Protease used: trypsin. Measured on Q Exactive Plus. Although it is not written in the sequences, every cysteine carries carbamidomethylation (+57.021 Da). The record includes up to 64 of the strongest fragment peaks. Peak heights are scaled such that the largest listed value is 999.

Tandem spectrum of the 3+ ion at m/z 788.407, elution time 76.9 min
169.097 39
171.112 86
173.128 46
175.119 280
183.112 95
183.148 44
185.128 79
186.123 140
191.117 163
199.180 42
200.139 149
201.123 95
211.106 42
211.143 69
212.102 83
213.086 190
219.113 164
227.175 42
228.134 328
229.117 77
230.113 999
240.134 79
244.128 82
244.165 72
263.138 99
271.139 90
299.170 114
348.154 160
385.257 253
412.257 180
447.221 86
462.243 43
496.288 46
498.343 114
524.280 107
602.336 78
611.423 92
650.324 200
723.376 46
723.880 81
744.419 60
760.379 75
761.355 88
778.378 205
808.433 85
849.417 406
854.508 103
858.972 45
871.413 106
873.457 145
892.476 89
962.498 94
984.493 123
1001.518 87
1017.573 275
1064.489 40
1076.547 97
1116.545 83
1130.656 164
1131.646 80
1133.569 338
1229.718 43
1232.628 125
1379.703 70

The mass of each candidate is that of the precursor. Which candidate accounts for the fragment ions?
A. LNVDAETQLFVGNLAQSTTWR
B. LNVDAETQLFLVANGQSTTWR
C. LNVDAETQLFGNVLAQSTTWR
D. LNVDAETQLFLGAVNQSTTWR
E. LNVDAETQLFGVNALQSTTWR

LNVDAETQLFVGNLAQSTTWR (A). b and y ions matched: 13 for A, 9 for B, 11 for C, 9 for D and 11 for E.

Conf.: very high
Peak assignments:
m/z 175.119: y1
m/z 462.243: y3
m/z 650.324: y5
m/z 778.378: y6
m/z 849.417: y7
m/z 962.498: y8
m/z 1076.547: y9
m/z 1133.569: y10
m/z 1232.628: y11
m/z 1379.703: y12
m/z 228.134: b2
m/z 871.413: b8
m/z 984.493: b9
m/z 760.379: y6-18
m/z 761.355: y6-17
m/z 1116.545: y10-17
m/z 211.106: b2-17
m/z 200.139: a2
m/z 271.139: internal-VGN
m/z 299.170: internal-NLA